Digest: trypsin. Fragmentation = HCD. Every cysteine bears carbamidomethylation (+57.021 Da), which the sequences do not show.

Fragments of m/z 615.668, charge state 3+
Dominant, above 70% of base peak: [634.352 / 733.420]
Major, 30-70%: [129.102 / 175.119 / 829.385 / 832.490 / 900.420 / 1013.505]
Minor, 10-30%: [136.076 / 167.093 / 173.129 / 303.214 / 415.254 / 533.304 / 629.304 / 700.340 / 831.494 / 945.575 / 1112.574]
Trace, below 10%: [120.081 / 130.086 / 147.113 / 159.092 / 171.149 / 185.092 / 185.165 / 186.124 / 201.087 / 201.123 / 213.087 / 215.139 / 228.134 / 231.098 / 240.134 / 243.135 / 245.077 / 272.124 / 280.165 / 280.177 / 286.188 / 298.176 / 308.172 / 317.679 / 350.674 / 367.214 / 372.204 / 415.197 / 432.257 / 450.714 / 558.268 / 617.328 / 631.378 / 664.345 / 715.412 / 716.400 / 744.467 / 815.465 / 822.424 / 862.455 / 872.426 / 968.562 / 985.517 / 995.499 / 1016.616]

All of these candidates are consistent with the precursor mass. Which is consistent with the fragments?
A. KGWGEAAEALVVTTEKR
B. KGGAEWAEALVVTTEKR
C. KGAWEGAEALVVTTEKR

KGWGEAAEALVVTTEKR, labeled A. Matches (b and y ions) = 23 for A, 21 for B and 21 for C.

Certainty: 99%
Interpreted peaks:
* 175.119 = y1
* 303.214 = y2
* 432.257 = y3
* 533.304 = y4
* 634.352 = y5
* 317.679 = y5²⁺
* 733.420 = y6
* 367.214 = y6²⁺
* 832.490 = y7
* 945.575 = y8
* 1016.616 = y9
* 186.124 = b2
* 372.204 = b3
* 558.268 = b5
* 629.304 = b6
* 700.340 = b7
* 350.674 = b7²⁺
* 829.385 = b8
* 415.197 = b8²⁺
* 900.420 = b9
* 450.714 = b9²⁺
* 1013.505 = b10
* 1112.574 = b11
* 286.188 = y2-NH3
* 617.328 = y5-NH3
* 715.412 = y6-H2O
* 716.400 = y6-NH3
* 815.465 = y7-NH3
* 995.499 = b10-H2O
* 872.426 = a9
* 985.517 = a10
* 173.129 = VT-CO internal
* 201.087 = EA internal
* 201.123 = VT internal
* 213.087 = TE-H2O internal
* 231.098 = TE internal
* 272.124 = EAA internal
* 159.092 = Imm-W